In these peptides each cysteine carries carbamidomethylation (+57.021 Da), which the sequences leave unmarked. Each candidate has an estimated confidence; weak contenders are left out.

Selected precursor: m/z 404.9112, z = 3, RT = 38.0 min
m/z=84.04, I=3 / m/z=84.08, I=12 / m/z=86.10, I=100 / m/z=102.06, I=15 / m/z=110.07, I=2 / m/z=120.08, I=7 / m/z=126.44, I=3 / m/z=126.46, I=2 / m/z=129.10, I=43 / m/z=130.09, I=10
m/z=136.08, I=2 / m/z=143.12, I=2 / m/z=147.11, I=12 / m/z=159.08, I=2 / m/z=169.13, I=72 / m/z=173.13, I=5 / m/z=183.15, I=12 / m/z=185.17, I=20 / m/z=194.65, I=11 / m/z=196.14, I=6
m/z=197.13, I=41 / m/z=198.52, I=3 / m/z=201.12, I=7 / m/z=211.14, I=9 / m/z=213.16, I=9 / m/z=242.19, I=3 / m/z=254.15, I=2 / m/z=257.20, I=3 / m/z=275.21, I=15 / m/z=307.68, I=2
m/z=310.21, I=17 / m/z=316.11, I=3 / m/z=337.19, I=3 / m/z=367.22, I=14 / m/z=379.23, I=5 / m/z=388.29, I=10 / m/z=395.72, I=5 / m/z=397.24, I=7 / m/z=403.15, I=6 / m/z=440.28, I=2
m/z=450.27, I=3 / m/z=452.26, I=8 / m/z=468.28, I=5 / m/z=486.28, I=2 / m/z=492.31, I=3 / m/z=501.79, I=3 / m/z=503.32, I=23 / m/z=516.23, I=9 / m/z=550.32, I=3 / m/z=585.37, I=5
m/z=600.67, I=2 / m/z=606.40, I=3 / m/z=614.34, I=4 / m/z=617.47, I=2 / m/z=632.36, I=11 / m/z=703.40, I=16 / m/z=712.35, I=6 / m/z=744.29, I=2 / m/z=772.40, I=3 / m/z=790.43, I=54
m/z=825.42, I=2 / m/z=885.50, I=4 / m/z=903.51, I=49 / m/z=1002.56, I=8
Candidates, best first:
1) IPEIEKLDKK, 95%
PTMs: none; Molecular formula: C55H97N13O17; Mass error: -0.6 ppm; Intensity explained: 38%; Backbone bonds with an ion: 5 of 9; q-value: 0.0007; Species: Sordaria macrospora
Ion assignments: 84.04 imm E-H2O | 84.08 imm K-NH3 | 86.10 imm L/I | 102.06 imm E | 129.10 y1-H2O | 130.09 y1-NH3 | 147.11 y1 | 183.15 a2 | 211.14 b2 | 257.20 y2-H2O | 275.21 y2 | 367.22 y9^3+ | 501.79 y8^2+ | 503.32 y4 | 550.32 y9^2+

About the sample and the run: The sample is from Sordaria macrospora. enzyme=trypsin.